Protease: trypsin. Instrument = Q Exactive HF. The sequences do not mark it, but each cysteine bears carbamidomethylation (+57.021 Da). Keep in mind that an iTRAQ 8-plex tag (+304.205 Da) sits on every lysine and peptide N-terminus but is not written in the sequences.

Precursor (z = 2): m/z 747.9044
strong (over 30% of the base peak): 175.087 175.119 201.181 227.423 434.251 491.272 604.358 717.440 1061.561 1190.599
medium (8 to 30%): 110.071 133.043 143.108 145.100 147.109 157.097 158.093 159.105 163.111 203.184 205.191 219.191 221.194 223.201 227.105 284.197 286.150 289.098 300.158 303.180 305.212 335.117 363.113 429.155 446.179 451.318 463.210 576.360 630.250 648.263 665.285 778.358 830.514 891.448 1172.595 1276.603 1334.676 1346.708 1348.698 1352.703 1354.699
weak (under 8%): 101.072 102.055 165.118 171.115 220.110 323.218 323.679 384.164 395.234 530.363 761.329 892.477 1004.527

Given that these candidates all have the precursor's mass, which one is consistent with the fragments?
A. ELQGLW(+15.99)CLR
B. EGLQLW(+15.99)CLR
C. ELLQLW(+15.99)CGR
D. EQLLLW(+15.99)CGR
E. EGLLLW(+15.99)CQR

The answer is EGLLLW(+15.99)CQR, option E. Matched b and y ions per candidate: 3 for A, 7 for B, 3 for C, 3 for D and 13 for E.

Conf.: fairly high
Fragment assignments:
175.119,y1
303.180,y2
463.210,y3
665.285,y4
778.358,y5
891.448,y6
1004.527,y7
1061.561,y8
434.251,b1
491.272,b2
604.358,b3
717.440,b4
830.514,b5
158.093,y1-NH3
286.150,y2-NH3
446.179,y3-NH3
648.263,y4-NH3
761.329,y5-NH3
576.360,a3
284.197,int. GLL
101.072,Imm-Q
102.055,Imm-E
133.043,Imm-C(cam)
305.212,intact tag